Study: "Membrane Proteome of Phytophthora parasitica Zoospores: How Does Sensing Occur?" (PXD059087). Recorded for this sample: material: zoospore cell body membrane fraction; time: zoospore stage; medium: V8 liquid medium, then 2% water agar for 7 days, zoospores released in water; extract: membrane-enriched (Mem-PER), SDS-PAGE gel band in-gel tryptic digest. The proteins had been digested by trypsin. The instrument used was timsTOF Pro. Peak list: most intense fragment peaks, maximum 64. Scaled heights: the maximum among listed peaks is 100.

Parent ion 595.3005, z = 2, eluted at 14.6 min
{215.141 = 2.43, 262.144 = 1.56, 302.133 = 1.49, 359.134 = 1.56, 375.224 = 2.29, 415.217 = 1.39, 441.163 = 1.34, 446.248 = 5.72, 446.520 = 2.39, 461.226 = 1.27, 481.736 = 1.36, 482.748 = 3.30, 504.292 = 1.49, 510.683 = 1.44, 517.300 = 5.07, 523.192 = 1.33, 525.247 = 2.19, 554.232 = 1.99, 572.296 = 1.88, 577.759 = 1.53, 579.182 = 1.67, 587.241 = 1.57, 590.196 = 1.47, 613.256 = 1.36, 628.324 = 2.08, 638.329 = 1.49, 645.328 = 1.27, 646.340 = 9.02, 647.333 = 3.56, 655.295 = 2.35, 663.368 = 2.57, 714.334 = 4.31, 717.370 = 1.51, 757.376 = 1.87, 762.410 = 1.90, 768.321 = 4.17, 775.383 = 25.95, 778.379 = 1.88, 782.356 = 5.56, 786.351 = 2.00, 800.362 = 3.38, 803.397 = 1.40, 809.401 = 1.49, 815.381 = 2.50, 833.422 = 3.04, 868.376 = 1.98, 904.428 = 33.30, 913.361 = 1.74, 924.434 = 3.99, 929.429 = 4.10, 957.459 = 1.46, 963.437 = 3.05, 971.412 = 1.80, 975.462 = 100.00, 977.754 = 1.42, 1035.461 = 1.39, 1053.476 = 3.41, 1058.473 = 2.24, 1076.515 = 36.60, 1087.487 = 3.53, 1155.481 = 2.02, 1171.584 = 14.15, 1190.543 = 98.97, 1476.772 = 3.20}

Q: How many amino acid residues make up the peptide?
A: Residues: 11.

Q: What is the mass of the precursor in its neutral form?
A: First m/z − 1.00728, then × 2: 1188.586 Da.

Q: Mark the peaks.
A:
mz,ion
215.141,b(2)
262.144,y(2)
302.133,int. TAE
375.224,y(3)
415.217,b(4)
517.300,y(5)
628.324,y(6)-H2O
646.340,y(6)
655.295,b(6)-H2O
757.376,y(7)-H2O
775.383,y(7)
815.381,b(8)
904.428,y(8)
957.459,y(9)-H2O
975.462,y(9)
1076.515,y(10)

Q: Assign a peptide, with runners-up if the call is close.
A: LTAEEEAALDK
Probability: 99%
Lower-ranked matches: -

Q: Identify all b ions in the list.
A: b2, b4 and b8.